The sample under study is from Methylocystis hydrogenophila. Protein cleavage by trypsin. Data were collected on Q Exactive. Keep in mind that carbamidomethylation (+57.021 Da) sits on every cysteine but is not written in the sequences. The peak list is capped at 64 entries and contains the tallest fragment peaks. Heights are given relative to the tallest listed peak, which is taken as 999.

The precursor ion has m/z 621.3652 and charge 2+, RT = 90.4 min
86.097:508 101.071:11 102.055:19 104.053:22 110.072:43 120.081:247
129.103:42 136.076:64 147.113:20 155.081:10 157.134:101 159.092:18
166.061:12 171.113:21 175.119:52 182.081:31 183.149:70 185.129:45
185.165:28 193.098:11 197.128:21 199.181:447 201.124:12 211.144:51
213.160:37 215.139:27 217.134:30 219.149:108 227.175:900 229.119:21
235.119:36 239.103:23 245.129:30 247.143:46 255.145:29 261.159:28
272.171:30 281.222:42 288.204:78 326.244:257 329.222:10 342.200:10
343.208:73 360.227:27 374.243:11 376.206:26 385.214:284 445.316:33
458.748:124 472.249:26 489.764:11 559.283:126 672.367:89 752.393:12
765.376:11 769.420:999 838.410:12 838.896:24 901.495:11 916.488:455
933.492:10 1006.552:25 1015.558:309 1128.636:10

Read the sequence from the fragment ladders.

From precursor m/z 621.3652 and charge 2+, the neutral mass comes to 1240.716 Da.

y ladder as read from the C-terminus, with water plus a proton (19.018) as the base:
y1 175.119: +156.101 = R
y2 272.171: +97.052 = P
y3 343.208: +71.037 = A
y4 472.249: +129.041 = E
y5 559.283: +87.034 = S
y6 672.367: +113.084 = L/I
y7 769.420: +97.053 = P
y8 916.488: +147.068 = F
y9 1015.558: +99.070 = V
y10 1128.636: +113.078 = L/I
From the last y ion to the whole peptide (MH+): 113.09 = L/I

b series, reading in from the N-terminus, initial value a proton (1.007):
b2 227.175: +226.168 = a gap consistent with L/I + L/I
b3 326.244: +99.069 = V

The matched peptide reads LLVFPLSEAPR and has a calculated mass of 1240.718 Da. Caveat: nothing in these steps tells L from I.

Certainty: 0.99
Fragment annotation:
86.10	immonium L/I
102.06	immonium E
120.08	immonium F
175.12	y1
183.15	int PL-CO
185.17	int LV-CO
199.18	a2
201.12	int LS
211.14	int PL
213.16	int LV
217.13	int FP-CO
219.15	int VF-CO
227.18	b2
245.13	int FP
247.14	int VF
255.15	y2-NH3
272.17	y2
326.24	b3
343.21	y3
360.23	int LVF
376.21	y7-H2O++
385.21	y7++
458.75	y8++
472.25	y4
559.28	y5
672.37	y6
752.39	y7-NH3
769.42	y7
916.49	y8
1015.56	y9
1128.64	y10